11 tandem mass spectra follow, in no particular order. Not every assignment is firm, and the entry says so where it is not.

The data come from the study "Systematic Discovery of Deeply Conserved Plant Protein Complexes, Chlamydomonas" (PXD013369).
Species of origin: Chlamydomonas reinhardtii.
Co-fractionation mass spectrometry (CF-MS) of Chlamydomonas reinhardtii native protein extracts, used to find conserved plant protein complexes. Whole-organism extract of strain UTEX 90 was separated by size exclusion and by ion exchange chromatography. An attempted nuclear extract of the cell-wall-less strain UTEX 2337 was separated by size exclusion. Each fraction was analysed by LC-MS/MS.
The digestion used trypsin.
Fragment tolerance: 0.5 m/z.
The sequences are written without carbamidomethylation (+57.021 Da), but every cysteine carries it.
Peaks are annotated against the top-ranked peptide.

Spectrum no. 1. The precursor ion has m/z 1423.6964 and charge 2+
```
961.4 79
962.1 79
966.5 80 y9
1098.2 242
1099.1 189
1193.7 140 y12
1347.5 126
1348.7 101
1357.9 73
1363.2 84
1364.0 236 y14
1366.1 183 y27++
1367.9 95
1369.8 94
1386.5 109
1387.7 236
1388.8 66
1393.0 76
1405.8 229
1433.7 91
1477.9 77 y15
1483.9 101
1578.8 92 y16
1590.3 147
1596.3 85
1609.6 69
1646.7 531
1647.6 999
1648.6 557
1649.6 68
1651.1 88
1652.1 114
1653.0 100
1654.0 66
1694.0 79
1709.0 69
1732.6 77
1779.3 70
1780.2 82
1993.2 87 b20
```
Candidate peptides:
#1 DKIEAAFGSSFNTNGLGAVLTCGVTGMK via the M+1 peak: 0.85
#2 DKIEAAFGSSFN(deam)TNGLGAVLTCGVTGMK: 0.05
Monoisotopic mass: 2844.3786 Da
Matched intensity: 15%
Bond coverage: 7 of 27
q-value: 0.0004

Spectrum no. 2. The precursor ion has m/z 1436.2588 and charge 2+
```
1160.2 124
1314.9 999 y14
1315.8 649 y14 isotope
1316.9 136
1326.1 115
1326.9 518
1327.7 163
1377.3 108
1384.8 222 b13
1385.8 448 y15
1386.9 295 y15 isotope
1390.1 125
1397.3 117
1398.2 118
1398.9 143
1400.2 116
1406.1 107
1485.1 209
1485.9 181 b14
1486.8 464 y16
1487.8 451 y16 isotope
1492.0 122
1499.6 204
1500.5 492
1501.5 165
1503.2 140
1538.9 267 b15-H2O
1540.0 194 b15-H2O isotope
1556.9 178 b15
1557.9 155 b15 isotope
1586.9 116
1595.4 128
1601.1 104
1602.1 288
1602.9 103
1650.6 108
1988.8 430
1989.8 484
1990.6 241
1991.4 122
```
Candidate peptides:
#1 LTPLAEVMTTDLVTAPEGTTADAAGALLK via the M+1 peak: 0.60
#2 none of these: 0.40

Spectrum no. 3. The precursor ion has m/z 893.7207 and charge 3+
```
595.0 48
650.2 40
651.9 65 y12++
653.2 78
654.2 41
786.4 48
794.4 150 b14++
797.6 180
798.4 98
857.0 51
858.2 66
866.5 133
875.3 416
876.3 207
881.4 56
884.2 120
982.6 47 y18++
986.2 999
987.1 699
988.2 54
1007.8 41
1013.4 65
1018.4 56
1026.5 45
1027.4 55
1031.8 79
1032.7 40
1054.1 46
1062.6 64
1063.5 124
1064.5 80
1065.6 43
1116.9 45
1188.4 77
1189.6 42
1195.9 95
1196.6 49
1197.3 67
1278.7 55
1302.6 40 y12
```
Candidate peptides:
#1 CPEWAASGECEVNPNYMIGTAGHK via the M+1 peak: 0.60
#2 none of these: 0.40

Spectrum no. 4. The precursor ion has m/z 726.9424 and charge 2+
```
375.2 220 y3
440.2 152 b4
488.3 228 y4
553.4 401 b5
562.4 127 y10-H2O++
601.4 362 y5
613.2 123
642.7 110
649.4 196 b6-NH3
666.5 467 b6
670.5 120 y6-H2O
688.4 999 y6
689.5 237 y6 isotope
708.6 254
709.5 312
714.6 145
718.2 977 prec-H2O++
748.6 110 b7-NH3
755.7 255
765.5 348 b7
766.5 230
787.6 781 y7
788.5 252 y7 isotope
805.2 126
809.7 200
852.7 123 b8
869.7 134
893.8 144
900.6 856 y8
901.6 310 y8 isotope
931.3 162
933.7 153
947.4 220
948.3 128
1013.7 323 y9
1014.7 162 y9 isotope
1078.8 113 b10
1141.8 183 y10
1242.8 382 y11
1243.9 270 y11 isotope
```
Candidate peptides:
#1 PLTQLLVSLLAER: 0.99
Monoisotopic mass: 1451.8712 Da
Mass error: -0.6 ppm
Matched intensity: 76%
Bond coverage: 9 of 12
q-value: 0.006

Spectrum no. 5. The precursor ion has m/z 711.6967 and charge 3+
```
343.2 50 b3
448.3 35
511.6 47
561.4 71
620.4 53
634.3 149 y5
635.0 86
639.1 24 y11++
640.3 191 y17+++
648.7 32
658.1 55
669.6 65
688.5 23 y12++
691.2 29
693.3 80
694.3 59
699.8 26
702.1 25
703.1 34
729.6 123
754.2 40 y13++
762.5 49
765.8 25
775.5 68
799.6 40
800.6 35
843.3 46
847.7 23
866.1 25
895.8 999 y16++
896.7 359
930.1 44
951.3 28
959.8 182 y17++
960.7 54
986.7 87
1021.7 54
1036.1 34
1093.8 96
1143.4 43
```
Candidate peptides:
#1 DVQPGEMVIITEEGKLMSR via the M+1 peak: 0.90
Monoisotopic mass: 2131.0653 Da
Matched intensity: 46%
Bond coverage: 6 of 18
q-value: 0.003

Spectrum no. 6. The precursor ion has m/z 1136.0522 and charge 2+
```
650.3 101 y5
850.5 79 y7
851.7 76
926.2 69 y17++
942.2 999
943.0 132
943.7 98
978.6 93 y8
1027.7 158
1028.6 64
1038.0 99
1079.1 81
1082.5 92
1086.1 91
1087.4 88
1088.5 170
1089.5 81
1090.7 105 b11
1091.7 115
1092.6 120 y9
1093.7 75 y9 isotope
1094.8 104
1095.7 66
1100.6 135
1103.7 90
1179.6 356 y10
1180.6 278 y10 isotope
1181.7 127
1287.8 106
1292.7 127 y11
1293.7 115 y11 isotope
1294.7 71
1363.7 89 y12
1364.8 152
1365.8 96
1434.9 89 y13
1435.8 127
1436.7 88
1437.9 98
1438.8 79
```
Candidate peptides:
#1 LAM(ox)SPFTAAAISNQTVQESMR via the M+2 peak: 0.85
#2 LAM(ox)SPFTAAAISN(deam)QTVQESMR via the M+1 peak: 0.05
Monoisotopic mass: 2268.0879 Da
Matched intensity: 32%
Bond coverage: 9 of 20
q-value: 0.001

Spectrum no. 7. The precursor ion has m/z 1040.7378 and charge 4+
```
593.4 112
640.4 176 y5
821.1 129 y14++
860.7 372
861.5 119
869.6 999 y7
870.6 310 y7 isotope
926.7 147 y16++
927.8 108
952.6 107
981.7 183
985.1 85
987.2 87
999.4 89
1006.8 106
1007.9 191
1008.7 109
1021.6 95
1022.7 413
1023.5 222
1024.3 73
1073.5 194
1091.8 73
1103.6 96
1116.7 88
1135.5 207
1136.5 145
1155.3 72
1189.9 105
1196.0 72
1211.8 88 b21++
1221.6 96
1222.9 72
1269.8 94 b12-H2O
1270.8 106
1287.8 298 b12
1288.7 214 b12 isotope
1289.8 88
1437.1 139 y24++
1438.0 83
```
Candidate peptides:
#1 SLVLYPSPEDSVPICCDLVYNPPPPADFFTQGTFCR via the M+1 peak: 0.55
#2 none of these: 0.45

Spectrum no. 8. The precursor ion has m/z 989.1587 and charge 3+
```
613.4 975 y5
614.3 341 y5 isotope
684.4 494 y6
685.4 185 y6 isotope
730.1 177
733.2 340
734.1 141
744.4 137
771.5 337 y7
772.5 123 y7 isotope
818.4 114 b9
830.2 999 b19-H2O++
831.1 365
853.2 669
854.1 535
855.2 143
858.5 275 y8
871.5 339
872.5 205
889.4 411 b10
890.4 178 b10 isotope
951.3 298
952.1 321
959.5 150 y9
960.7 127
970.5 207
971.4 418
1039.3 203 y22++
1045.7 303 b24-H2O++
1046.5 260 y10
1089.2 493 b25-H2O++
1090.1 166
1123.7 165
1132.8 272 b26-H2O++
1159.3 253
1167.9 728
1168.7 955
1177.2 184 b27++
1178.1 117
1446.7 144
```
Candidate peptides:
#1 ASVSGSLDTAPSSSSGTALATASTSSAPLDLR: 0.90
Monoisotopic mass: 2964.4524 Da
Mass error: +0.6 ppm
Matched intensity: 48%
Bond coverage: 8 of 31
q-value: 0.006
Peptide ends: one end was not made by the enzyme

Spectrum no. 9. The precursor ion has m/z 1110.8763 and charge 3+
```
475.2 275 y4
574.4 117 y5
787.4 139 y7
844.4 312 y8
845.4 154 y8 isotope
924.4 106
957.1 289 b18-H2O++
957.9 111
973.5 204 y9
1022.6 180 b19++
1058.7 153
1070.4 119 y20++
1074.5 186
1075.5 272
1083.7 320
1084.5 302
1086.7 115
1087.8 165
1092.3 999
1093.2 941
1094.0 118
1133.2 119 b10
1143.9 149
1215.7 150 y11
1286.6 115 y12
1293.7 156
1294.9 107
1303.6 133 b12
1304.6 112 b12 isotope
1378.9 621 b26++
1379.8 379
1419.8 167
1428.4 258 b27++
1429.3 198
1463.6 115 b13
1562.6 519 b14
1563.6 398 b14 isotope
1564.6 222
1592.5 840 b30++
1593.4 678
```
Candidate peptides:
#1 AGMMSYFTEDGLCVPATVIALEEGNVVTQVK via the M+1 peak: 0.90
Monoisotopic mass: 3328.6029 Da
Matched intensity: 47%
Bond coverage: 13 of 30
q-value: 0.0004

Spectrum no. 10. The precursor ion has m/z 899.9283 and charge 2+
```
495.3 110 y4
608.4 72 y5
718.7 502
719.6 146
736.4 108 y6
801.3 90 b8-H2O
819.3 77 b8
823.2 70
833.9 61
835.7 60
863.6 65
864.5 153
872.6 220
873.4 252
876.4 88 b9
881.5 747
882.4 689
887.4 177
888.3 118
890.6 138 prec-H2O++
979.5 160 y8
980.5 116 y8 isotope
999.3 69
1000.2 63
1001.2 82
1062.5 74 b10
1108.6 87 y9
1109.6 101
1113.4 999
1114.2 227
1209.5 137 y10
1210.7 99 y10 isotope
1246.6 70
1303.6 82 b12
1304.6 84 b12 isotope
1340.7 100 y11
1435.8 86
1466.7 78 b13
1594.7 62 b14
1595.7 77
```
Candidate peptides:
#1 DSLAAMTEGWQLYQGK via the M+1 peak: 0.99
Monoisotopic mass: 1796.8403 Da
Matched intensity: 26%
Bond coverage: 10 of 15
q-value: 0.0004

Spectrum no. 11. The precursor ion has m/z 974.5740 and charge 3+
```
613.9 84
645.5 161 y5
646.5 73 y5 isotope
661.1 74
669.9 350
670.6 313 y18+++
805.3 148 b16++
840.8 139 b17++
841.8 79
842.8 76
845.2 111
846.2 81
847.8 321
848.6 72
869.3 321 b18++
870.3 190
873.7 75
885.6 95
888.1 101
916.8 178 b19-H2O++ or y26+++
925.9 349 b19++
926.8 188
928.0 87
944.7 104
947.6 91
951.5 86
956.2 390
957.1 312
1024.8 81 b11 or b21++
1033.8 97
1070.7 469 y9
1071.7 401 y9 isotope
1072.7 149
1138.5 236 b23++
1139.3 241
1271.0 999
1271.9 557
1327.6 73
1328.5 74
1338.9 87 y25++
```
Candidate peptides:
#1 ATALAALVEALKQTQVAGLPTNIPFLLR via the M+2 peak: 0.35
#2 none of these: 0.65